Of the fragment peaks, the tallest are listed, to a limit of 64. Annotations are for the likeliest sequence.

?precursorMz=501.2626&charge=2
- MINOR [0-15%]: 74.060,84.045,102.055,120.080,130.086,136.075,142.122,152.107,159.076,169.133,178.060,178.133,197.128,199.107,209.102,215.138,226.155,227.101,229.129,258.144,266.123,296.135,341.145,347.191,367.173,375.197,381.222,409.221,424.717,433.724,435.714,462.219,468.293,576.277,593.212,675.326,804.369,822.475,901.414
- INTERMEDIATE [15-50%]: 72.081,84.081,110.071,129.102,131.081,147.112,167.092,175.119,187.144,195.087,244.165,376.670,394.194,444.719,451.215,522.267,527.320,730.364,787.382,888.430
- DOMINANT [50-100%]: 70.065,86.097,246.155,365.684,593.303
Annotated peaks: 175.119: y1; 246.155: y2; 375.197: y3; 522.267: y4; 593.303: y5; 730.364: y6; 365.684: y6²⁺; 787.382: y7; 394.194: y7²⁺; 888.430: y8; 444.719: y8²⁺; 215.138: b2; 409.221: b4; 229.129: y2-NH3; 576.277: y5-NH3; 435.714: y8-H2O²⁺; 197.128: b2-H2O; 187.144: a2; 244.165: a3; 381.222: a4; 131.081: int. TG-CO; 159.076: int. TG; 167.092: int. GH-CO; 195.087: int. GH; 209.102: int. HA; 266.123: int. GHA; 296.135: int. TGH; 367.173: int. TGHA; 74.060: T immonium; 84.045: E-H2O immonium; 86.097: L/I immonium; 102.055: E immonium; 110.071: H immonium; 120.080: F immonium
Potential peptides:
  LTGHAFEAR (secure)
PTMs: none; Chemical formula: C44H68N14O13; Precursor mass error: +1.6 ppm; Backbone bonds with an ion: 8 of 8
Another precursor seems to contribute: VPENVDAEK, 2+, precursor 500.75. Ions: 147.112: y1; 347.191: y3; 462.219: y4; 675.326: y6; 804.369: y7

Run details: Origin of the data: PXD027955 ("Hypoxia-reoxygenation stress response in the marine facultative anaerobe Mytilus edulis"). The biological material was derived from Mytilus edulis. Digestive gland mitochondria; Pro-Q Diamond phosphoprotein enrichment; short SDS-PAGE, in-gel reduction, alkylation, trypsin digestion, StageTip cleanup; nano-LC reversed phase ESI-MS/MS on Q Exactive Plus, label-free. Sample details: material: digestive gland mitochondria; extract: phosphoprotein enrichment; treatment: hypoxia-reoxygenation (10 min anoxia, 15 min reoxygenation). Proteins were digested with trypsin.